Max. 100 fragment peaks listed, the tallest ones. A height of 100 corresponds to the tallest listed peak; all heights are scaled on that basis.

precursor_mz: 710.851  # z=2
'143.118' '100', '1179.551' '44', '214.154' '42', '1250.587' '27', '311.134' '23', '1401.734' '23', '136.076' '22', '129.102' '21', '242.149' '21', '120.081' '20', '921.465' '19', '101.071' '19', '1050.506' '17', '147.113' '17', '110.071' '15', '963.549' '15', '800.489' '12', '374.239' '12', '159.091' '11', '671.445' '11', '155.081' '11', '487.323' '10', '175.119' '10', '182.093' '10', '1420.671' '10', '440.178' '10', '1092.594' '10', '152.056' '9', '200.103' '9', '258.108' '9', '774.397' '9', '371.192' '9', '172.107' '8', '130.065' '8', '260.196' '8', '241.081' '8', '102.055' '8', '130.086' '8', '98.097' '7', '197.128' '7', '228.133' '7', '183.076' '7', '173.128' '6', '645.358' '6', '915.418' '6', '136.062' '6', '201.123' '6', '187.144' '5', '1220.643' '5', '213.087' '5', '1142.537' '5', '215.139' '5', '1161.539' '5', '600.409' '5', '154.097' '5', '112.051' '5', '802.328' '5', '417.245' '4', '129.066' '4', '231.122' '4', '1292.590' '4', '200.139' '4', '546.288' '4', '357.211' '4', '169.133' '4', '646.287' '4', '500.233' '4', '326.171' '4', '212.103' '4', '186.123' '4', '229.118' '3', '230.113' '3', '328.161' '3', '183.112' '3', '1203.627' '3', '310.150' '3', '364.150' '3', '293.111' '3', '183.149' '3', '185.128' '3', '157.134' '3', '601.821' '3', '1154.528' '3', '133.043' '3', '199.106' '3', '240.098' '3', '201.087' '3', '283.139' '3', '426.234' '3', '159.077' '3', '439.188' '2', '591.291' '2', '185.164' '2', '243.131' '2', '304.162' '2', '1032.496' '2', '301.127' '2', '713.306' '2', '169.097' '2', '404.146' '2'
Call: [Carbamidomethyl]-IAEEFEVELER
Est. probability: 75%
Could also be: other (25%)
Measured neutral mass: 1419.687 Da
Fragment annotation:
- 102.055: immonium E
- 120.081: immonium F
- 143.118: a1
- 175.119: y1
- 214.154: a2
- 242.149: b2
- 304.162: y2
- 371.192: b3
- 417.245: y3
- 500.233: b4
- 546.288: y4
- 645.358: y5
- 774.397: y6
- 921.465: y7
- 1032.496: y8-18
- 1050.506: y8
- 1161.539: y9-18
- 1179.551: y9
- 1250.587: y10

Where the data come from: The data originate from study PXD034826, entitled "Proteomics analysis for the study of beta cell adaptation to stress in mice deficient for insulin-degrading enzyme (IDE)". In terms of species, the sample is from Mus musculus. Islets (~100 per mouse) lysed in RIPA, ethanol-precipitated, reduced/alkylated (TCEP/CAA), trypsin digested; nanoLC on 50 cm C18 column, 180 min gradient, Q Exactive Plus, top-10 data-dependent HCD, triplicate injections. The sample: strain: NOD; material: pancreatic islets. The digestion used trypsin. Multiply charged fragments may be listed at their singly charged m/z, since the data were charge-deconvoluted.